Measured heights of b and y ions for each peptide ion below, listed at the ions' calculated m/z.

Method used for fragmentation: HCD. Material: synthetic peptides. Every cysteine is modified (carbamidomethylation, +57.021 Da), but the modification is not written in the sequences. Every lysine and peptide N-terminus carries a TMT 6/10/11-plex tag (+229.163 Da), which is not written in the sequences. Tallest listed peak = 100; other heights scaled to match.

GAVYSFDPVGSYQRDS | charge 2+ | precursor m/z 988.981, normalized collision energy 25
| 287.192 | 2 | [b1+],
| 358.229 | 6 | [b2+],
| 377.178 | 1 | [y3+],
| 457.297 | 12 | [b3+],
| 505.237 | 1 | [y4+],
| 620.361 | 9 | [b4+],
| 707.393 | 4 | [b5+],
| 755.332 | 1 | [y6+],
| 812.353 | 2 | [y7+],
| 854.461 | 3 | [b6+],
| 878.946 | 3 | [b14++],
| 936.460 | 14 | [b15++],
| 969.488 | 100 | [b7+],
| 1008.474 | 95 | [y9+],
| 1123.501 | 2 | [y10+],
| 1165.609 | 2 | [b9+],
| 1357.602 | 1 | [y12+],
| 1520.665 | 1 | [y13+]

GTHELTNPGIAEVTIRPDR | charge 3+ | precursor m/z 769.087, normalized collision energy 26
| 175.119 | 37 | [y1+],
| 263.153 | 7 | [b3++],
| 327.674 | 20 | [b4++],
| 384.216 | 7 | [b5++],
| 387.199 | 7 | [y3+],
| 388.239 | 3 | [b2+],
| 428.754 | 7 | [y7++],
| 434.740 | 3 | [b6++],
| 491.761 | 13 | [b7++],
| 525.298 | 13 | [b3+],
| 568.799 | 13 | [b9++],
| 625.341 | 3 | [b10++],
| 654.341 | 17 | [b4+],
| 662.373 | 13 | [y12++],
| 719.394 | 3 | [y13++],
| 725.380 | 7 | [b12++],
| 757.432 | 3 | [y6+],
| 767.425 | 10 | [b5+],
| 769.918 | 100 | [y14++],
| 826.460 | 7 | [y15++],
| 868.473 | 7 | [b6+],
| 959.511 | 3 | [y17++],
| 982.516 | 17 | [b7+],
| 1056.580 | 3 | [y9+],
| 1066.071 | 13 | [b18++]

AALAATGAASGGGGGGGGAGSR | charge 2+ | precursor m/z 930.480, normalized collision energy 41
| 175.119 | 19 | [y1+],
| 262.151 | 3 | [y2+],
| 301.207 | 69 | [b1+],
| 319.172 | 4 | [y3+],
| 372.244 | 100 | [b2+],
| 390.210 | 4 | [y4+],
| 447.231 | 4 | [y5+],
| 485.328 | 70 | [b3+],
| 504.252 | 4 | [y6+],
| 556.366 | 55 | [b4+],
| 561.274 | 4 | [y7+],
| 618.295 | 4 | [y8+],
| 627.403 | 25 | [b5+],
| 675.317 | 4 | [y9+],
| 728.450 | 10 | [b6+],
| 732.338 | 4 | [y10+],
| 785.472 | 13 | [b7+],
| 789.360 | 5 | [y11+],
| 846.381 | 10 | [y12+],
| 856.509 | 10 | [b8+],
| 927.546 | 6 | [b9+],
| 933.413 | 10 | [y13+],
| 1004.450 | 10 | [y14+],
| 1014.578 | 2 | [b10+],
| 1075.488 | 5 | [y15+],
| 1132.509 | 16 | [y16+],
| 1233.557 | 13 | [y17+],
| 1304.594 | 14 | [y18+],
| 1375.631 | 15 | [y19+],
| 1488.715 | 6 | [y20+],
| 1559.752 | 5 | [y21+],
| 1685.840 | 2 | [b21+]

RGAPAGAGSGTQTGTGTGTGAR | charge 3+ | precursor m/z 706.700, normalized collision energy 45
| 175.119 | 100 | [y1+],
| 193.639 | 5 | [b1++],
| 222.150 | 5 | [b2++],
| 246.156 | 7 | [y2+],
| 257.669 | 13 | [b3++],
| 303.178 | 28 | [y3+],
| 306.195 | 21 | [b4++],
| 341.714 | 29 | [b5++],
| 370.224 | 45 | [b6++],
| 386.271 | 30 | [b1+],
| 404.225 | 9 | [y4+],
| 405.743 | 46 | [b7++],
| 434.254 | 78 | [b8++],
| 443.293 | 11 | [b2+],
| 461.247 | 50 | [y5+],
| 477.770 | 48 | [b9++],
| 506.280 | 39 | [b10++],
| 514.330 | 25 | [b3+],
| 556.804 | 25 | [b11++],
| 562.294 | 27 | [y6+],
| 619.316 | 68 | [y7+],
| 620.833 | 5 | [b12++],
| 682.420 | 16 | [b5+],
| 720.363 | 31 | [y8+],
| 739.441 | 50 | [b6+],
| 777.385 | 84 | [y9+],
| 810.478 | 18 | [b7+],
| 867.500 | 26 | [b8+],
| 878.433 | 76 | [y10+],
| 954.532 | 8 | [b9+],
| 1006.491 | 19 | [y11+],
| 1011.553 | 15 | [b10+],
| 1107.539 | 7 | [y12+],
| 1112.601 | 7 | [b11+]

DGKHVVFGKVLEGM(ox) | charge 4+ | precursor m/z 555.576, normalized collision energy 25
| 166.053 | 18 | [y1+],
| 223.075 | 33 | [y2+],
| 299.517 | 3 | [b4+++],
| 332.539 | 10 | [b5+++],
| 352.117 | 9 | [y3+],
| 365.562 | 15 | [b6+++],
| 414.585 | 5 | [b7+++],
| 433.592 | 2 | [b8+++],
| 448.771 | 11 | [b4++],
| 461.267 | 1 | [y6++],
| 465.201 | 8 | [y4+],
| 498.306 | 9 | [b5++],
| 547.840 | 16 | [b6++],
| 552.678 | 22 | [b9+++],
| 563.312 | 5 | [y8++],
| 564.270 | 3 | [y5+],
| 585.701 | 43 | [b10+++],
| 621.374 | 3 | [b7++],
| 623.396 | 72 | [b11+++],
| 666.410 | 100 | [b12+++],
| 685.417 | 44 | [b13+++],
| 978.549 | 1 | [y7+],
| 1125.618 | 3 | [y8+]

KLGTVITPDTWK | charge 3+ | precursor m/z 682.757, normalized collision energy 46
| 294.218 | 14 | [b1++],
| 350.760 | 9 | [b2++],
| 376.276 | 58 | [y1+],
| 379.270 | 43 | [b3++],
| 429.794 | 100 | [b4++],
| 479.328 | 37 | [b5++],
| 535.871 | 8 | [b6++],
| 545.311 | 1 | [y7++],
| 562.355 | 23 | [y2+],
| 587.428 | 20 | [b1+],
| 663.403 | 26 | [y3+],
| 700.512 | 6 | [b2+],
| 757.534 | 9 | [b3+],
| 778.430 | 11 | [y4+],
| 858.581 | 16 | [b4+],
| 875.482 | 13 | [y5+],
| 957.650 | 8 | [b5+],
| 976.530 | 2 | [y6+],
| 1070.734 | 2 | [b6+]

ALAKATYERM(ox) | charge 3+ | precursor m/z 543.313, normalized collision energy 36
| 166.053 | 33 | [y1+],
| 301.207 | 37 | [b1+],
| 322.154 | 19 | [y2+],
| 414.291 | 18 | [b2+],
| 421.797 | 39 | [b4++],
| 457.315 | 45 | [b5++],
| 485.328 | 12 | [b3+],
| 507.839 | 100 | [b6++],
| 572.305 | 1 | [y7++],
| 589.371 | 50 | [b7++],
| 607.824 | 5 | [y8++],
| 653.892 | 89 | [b8++],
| 664.366 | 13 | [y9++],
| 715.308 | 1 | [y5+],
| 731.943 | 2 | [b9++],
| 786.345 | 2 | [y6+]

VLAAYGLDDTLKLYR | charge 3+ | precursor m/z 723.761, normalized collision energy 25
| 175.119 | 14 | [y1+],
| 329.239 | 14 | [b1+],
| 442.323 | 9 | [b2+],
| 511.832 | 100 | [y6++],
| 513.360 | 7 | [b3+],
| 569.345 | 67 | [y7++],
| 584.397 | 8 | [b4+],
| 626.859 | 6 | [y8++],
| 711.911 | 9 | [y10++],
| 747.460 | 8 | [b5+],
| 793.443 | 8 | [y11++],
| 804.482 | 9 | [b6+],
| 828.962 | 9 | [y12++],
| 860.008 | 9 | [b12++],
| 864.480 | 16 | [y13++],
| 921.022 | 35 | [y14++],
| 998.082 | 28 | [b14++],
| 1032.593 | 35 | [b8+],
| 1147.620 | 36 | [b9+]

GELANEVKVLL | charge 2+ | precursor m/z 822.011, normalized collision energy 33
| 287.192 | 6 | [b1+],
| 416.234 | 26 | [b2+],
| 529.318 | 15 | [b3+],
| 600.355 | 14 | [b4+],
| 650.387 | 73 | [b8++],
| 699.922 | 100 | [b9++],
| 701.512 | 13 | [y4+],
| 714.398 | 7 | [b5+],
| 756.464 | 92 | [b10++],
| 800.581 | 12 | [y5+],
| 843.441 | 17 | [b6+],
| 929.623 | 5 | [y6+],
| 942.509 | 11 | [b7+],
| 1043.666 | 9 | [y7+],
| 1114.703 | 9 | [y8+],
| 1227.787 | 7 | [y9+],
| 1356.830 | 4 | [y10+]